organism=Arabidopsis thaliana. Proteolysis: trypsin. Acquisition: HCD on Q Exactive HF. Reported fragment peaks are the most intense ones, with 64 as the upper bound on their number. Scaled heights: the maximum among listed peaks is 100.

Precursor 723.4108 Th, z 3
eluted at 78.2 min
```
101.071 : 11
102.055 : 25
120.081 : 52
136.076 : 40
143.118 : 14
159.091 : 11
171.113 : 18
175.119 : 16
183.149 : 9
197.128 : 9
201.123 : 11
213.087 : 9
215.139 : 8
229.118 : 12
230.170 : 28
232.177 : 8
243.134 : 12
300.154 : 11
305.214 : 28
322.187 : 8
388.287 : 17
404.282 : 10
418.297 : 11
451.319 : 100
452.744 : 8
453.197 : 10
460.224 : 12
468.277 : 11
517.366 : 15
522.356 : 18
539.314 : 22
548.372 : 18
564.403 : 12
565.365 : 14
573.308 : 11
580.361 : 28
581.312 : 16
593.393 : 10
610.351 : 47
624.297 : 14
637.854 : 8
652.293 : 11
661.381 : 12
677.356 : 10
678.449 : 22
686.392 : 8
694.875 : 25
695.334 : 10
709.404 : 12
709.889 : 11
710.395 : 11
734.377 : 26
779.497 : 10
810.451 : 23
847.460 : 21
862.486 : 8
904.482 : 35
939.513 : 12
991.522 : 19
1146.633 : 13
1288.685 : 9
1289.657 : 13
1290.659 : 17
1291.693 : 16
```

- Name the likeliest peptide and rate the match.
  [+304.2071]-GWEGIGLEVITEEK[+304.2071]
Reliability: secure, 99%

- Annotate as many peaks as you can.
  {"102.055": "imm. E", "159.091": "imm. W", "300.154": "internal EGI", "305.214": "tag ion", "451.319": "y1", "580.361": "y2", "661.381": "y9²⁺", "677.356": "b3", "709.404": "y3", "734.377": "b4", "810.451": "y4", "847.460": "b5", "904.482": "b6"}

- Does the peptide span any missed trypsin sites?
  No missed cleavages.

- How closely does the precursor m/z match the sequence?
  The theoretical m/z is 723.4080, which gives an error of +3.9 ppm.